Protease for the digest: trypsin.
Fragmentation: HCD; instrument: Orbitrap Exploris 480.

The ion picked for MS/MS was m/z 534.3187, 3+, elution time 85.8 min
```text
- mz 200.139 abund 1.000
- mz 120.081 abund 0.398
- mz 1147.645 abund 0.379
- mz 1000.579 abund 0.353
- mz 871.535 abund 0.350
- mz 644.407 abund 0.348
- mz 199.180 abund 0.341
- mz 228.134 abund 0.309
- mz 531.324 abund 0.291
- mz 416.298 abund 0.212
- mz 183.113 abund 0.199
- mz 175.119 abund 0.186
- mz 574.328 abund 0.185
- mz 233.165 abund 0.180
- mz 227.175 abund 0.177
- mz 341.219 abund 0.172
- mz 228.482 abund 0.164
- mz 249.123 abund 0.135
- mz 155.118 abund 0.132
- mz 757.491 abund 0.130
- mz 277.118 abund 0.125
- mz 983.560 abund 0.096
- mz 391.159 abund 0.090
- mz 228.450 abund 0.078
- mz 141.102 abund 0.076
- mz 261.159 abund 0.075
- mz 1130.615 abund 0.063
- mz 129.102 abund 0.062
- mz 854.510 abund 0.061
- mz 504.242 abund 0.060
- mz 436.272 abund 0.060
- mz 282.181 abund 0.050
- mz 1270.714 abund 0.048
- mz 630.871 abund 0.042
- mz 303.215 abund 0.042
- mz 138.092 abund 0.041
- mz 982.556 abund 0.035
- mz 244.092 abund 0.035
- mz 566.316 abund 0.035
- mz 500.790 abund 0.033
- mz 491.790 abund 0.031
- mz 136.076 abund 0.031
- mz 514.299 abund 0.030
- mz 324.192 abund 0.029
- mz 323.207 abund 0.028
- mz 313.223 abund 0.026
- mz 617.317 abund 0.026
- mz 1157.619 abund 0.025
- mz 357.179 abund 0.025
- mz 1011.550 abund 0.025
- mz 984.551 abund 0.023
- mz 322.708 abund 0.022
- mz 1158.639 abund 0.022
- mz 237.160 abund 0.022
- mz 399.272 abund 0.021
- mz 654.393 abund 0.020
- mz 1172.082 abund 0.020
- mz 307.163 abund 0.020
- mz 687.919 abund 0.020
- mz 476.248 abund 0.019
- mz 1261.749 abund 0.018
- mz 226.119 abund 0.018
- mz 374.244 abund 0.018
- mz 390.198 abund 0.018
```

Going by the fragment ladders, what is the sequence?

Neutral mass 1599.934 Da (precursor m/z 534.3187, 3+).

y series, C-terminal end first, starting from the mass of water plus a proton (19.018):
y1 175.119: +156.101 = R
y2 303.215: +128.096 = K
y3 416.298: +113.083 = L/I
y4 531.324: +115.026 = D
y5 644.407: +113.083 = L/I
y6 757.491: +113.084 = L/I
y7 871.535: +114.044 = N
y8 1000.579: +129.044 = E
y9 1147.645: +147.066 = F
Last y ion to MH+: 453.30 = an unassigned stretch

For the b series, read from the N-terminus and start from a proton (1.007):
b2 228.134: +227.127 = possibly A + R, or L/I + N, or Q + V (order not shown)
b3 341.219: +113.085 = L/I

The complement of y 1147.645 lies 113.08 from b 341.219: L/I

Putting the steps together: [gap 227.127]LLFENLLDLKR. This is not a full sequence. Leu and Ile weigh the same, so both are written L.

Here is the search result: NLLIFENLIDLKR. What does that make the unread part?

227.127 Da is NL, whose residues add up to 227.127.
Peptide mass: 1599.935 Da (calculated).

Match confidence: near certain, 99%
Annotated peaks:
120.081  imm F
175.119  y1
199.180  internal LL-28
200.139  a2
227.175  internal LL
228.134  b2
233.165  internal IF-28
244.092  internal EN
249.123  internal FE-28
261.159  internal IF
277.118  internal FE
303.215  y2
313.223  a3
322.708  y5^2
323.207  b3-18
324.192  b3-17
341.219  b3
357.179  internal ENL
374.244  internal LIF
391.159  internal FEN
399.272  y3-17
416.298  y3
436.272  y7^2
491.790  y8-18^2
500.790  y8^2
504.242  internal IFEN
514.299  y4-17
531.324  y4
574.328  y9^2
630.871  y10^2
644.407  y5
757.491  y6
854.510  y7-17
871.535  y7
983.560  y8-17
1000.579  y8
1130.615  y9-17
1147.645  y9